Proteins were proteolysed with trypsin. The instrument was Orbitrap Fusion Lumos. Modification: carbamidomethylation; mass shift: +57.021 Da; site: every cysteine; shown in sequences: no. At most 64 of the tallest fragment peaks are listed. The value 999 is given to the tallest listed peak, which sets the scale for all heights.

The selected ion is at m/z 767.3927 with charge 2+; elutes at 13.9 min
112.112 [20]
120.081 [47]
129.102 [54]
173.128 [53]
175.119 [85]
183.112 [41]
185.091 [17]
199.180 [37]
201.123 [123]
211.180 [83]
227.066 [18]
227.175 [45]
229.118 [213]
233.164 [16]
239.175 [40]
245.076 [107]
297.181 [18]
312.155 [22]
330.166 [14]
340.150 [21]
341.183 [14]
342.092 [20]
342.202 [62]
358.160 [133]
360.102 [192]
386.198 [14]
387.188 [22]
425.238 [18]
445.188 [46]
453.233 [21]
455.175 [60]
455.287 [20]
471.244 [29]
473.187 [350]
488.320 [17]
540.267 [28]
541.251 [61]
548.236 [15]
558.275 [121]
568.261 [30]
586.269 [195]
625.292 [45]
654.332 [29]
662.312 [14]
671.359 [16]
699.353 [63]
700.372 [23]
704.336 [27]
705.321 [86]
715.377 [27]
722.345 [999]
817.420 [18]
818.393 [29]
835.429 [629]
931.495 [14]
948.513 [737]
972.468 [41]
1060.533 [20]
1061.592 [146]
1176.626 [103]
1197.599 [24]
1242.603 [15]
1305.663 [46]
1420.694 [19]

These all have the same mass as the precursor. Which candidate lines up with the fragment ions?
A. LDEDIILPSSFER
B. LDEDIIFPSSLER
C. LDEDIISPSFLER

Answer A: LDEDIILPSSFER.

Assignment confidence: 0.99
Fragment assignments: y1 (175.119); y5 (625.292); y6 (722.345); y7 (835.429); y8 (948.513); y9 (1061.592); y10 (1176.626); y11 (1305.663); y12 (1420.694); b2 (229.118); b3 (358.160); b4 (473.187); b5 (586.269); b6 (699.353); y6-H2O (704.336); y6-NH3 (705.321); y7-H2O (817.420); y8-NH3 (931.495); b3-H2O (340.150); b4-H2O (455.175); b5-H2O (568.261); a2 (201.123); a3 (330.166); a4 (445.188); a5 (558.275); a6 (671.359); int PS (185.091); int II-CO (199.180); int DE-H2O (227.066); int II (227.175); int DE (245.076); int DED-H2O (342.092); int DII (342.202); int DED (360.102); int DIIL (455.287); int EDII (471.244); int PSSFE (548.236); imm F (120.081)